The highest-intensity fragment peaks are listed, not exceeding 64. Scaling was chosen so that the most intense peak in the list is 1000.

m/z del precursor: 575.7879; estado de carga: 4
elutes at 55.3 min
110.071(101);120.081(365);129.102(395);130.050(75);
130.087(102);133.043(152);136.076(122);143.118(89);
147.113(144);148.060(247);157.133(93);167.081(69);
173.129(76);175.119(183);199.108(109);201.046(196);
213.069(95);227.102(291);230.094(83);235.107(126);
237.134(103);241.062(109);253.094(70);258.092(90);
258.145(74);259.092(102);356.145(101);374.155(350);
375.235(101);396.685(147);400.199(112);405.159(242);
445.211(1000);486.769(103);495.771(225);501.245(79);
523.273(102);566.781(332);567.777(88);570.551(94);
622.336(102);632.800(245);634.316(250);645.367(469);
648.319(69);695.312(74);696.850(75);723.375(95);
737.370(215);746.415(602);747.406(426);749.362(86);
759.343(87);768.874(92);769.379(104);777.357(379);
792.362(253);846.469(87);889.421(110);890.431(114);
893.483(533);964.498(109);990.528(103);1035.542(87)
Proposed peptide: HDLSGNGKPVSGDISVDVTSTSK
Reliability: 90%
Theoretical neutral mass: 2299.1292 Da
Mass error: -2.9 ppm
Backbone bonds with an ion: 7 of 22
Protein: Apolipophorin (GEV33_014302, A0A8J6LD42)
Residues: 1673-1695
Precursor neutral mass: 2299.122 Da
Order not shown by the fragments: H1-D2, L3-V10, S11-D13, I14-V16, T19-S22
What each peak is: y1 (147.113) | y5 (523.273) | y6 (622.336) | y7 (737.370) | y13^2 (648.319) | b2 (253.094) | b13^2 (632.800) | y1-H2O (129.102) | y1-NH3 (130.087) | y11-NH3^2 (567.777) | b8-NH3 (792.362) | b8-NH3^2 (396.685) | b9-NH3 (889.421) | b9-NH3^2 (445.211) | b12-NH3^2 (566.781) | internal LSG (258.145) | imm. H (110.071) | b9-NH3+i (890.431)

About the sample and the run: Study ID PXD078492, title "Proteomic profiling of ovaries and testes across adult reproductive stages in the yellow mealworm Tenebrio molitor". The sample comes from Tenebrio molitor. The sample: material: ovary; time: 1 days post-eclosion. Proteins were subjected to digestion with trypsin. The fragmentation method was HCD, and the measurements were made on Q Exactive HF.